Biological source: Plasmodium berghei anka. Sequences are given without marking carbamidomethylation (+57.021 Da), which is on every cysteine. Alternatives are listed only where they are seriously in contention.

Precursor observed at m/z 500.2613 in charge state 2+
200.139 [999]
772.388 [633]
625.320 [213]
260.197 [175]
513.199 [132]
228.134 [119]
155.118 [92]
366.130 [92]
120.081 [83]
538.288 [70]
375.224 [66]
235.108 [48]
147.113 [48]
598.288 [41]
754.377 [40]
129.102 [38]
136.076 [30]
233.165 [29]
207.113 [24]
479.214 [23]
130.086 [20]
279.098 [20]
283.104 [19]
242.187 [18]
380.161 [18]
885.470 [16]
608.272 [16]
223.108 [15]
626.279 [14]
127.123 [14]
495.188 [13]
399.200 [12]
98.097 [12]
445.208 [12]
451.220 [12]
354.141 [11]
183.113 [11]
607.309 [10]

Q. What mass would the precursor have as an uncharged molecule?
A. 998.508 Da, the result of (m/z minus 1.00728) times 2.

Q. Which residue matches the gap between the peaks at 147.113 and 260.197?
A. Difference 113.084, in line with leucine or isoleucine (L/I) (residue mass 113.084).

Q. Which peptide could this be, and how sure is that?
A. QVFSYN[Deamidated]IK [confident, 99%]

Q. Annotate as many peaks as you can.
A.
120.081,immonium F
129.102,y1-H2O
130.086,y1-NH3
136.076,immonium Y
147.113,y1
200.139,a2
207.113,FS-CO internal
228.134,b2
235.108,FS internal
242.187,y2-H2O
260.197,y2
279.098,YN[Deamidated] internal
366.130,SYN[Deamidated] internal
375.224,y3
445.208,b4-NH3
479.214,SYN[Deamidated]I internal
513.199,FSYN[Deamidated] internal
538.288,y4
608.272,b5-NH3
754.377,y6-H2O
772.388,y6

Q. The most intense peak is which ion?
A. m/z 200.139 = a2; the first 2 residues (QV), charge 1+, minus CO.

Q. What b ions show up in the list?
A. b2.

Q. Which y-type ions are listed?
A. y1, y2, y3, y4 and y6.

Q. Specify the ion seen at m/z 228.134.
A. Ion b2 is the peak at m/z 228.134: the first 2 residues (QV), charge 1+.